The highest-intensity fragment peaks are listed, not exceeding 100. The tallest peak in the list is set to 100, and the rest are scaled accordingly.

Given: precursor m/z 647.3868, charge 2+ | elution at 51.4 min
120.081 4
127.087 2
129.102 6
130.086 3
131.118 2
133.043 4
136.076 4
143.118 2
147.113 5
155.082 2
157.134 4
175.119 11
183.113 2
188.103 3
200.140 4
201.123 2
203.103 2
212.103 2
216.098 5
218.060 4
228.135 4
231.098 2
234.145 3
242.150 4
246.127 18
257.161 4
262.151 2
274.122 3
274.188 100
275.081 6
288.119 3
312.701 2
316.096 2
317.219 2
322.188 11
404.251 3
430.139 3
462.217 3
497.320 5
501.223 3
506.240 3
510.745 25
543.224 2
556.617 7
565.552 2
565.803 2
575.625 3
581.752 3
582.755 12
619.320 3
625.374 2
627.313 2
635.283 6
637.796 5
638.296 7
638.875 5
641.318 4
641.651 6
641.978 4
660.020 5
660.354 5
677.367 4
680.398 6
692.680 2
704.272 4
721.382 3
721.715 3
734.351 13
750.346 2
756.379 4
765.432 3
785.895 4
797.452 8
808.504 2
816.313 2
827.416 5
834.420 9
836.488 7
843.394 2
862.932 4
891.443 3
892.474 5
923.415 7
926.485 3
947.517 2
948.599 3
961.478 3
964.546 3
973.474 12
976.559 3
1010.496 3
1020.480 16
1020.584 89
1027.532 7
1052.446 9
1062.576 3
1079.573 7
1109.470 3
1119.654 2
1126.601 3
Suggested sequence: NLLRPLTPDVR - probable
PTMs: none; Calculated monoisotopic mass: 1292.7565 Da; Precursor mass error: +2.0 ppm; Backbone bonds with an ion: 5 of 10; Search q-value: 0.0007; Observed mass: 1292.759 Da; Residues the ladder does not order: N1-L2, L3-R4, P5-T7, P8-D9
Assigned peaks: {"y1+": 175.119, "a2+": 200.140, "b2+": 228.135, "y2-NH3+": 257.161, "y2+": 274.188, "b4+": 497.320, "precursor-NH3++": 638.875, "y7+": 797.452, "b7+": 808.504, "b9+": 1020.584, "b10+": 1119.654}
Probable co-eluting peptide: C[+57.0215]GGPGC[+57.0215]GGLVTVAHSAWQK, 3+, precursor 647.97. Ions: y1+ 147.113, b2+ 218.060, b3+ 275.081, y5+ 619.320, y6+ 756.379, b9+ 816.313, y7+ 827.416, y8+ 926.485, y9+ 1027.532, y10+ 1126.601

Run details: The analysed material came from Cricetulus griseus. Experimental condition: strain: CHO-K1GS (non-antibody producing); material: cell pellet; medium: CD FortiCHO with 4 mM L-glutamine; treatment: cycloheximide before harvest; dose: 100 µg/ml for 5 min; time: 96 h (exponential phase). Protease: trypsin. Acquisition: HCD on Orbitrap Eclipse.